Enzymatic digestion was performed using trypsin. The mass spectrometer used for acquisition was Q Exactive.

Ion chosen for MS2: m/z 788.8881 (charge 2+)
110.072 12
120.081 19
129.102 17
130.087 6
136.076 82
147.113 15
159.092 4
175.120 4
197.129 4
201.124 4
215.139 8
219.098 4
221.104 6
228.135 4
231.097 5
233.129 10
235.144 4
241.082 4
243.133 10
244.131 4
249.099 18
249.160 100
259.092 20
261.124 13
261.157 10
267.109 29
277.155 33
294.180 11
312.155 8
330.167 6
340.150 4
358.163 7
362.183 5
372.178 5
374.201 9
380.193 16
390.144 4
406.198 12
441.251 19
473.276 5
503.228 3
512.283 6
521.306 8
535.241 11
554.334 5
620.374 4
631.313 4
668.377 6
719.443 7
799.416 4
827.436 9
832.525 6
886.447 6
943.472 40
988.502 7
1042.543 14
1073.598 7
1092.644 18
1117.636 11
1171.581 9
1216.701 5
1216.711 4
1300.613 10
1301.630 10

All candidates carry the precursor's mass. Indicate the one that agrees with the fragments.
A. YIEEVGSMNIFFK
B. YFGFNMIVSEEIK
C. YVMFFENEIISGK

Selected: A, YIEEVGSMNIFFK.

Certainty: almost certain
Ion assignments: 249.16 -> a2; 136.08 -> Imm-Y; 943.47 -> y8; 277.16 -> b2; 259.09 -> int(EE); 120.08 -> Imm-F; 441.25 -> y3; 129.10 -> y1-H2O; 147.11 -> y1; 1042.54 -> y9; 406.20 -> b3; 294.18 -> y2; 535.24 -> b4; 243.13 -> int(IE); 1171.58 -> y10; 215.14 -> int(IE-CO); 358.16 -> int(EEV); 886.45 -> y7; 668.38 -> y5; 130.09 -> y1-NH3; 372.18 -> int(IEE); 231.10 -> int(EE-CO); 554.33 -> y4; 241.08 -> int(EE-H2O); 228.14 -> int(NI); 799.42 -> y6; 244.13 -> int(VGS); 390.14 -> int(GSMN); 340.15 -> int(EEV-H2O)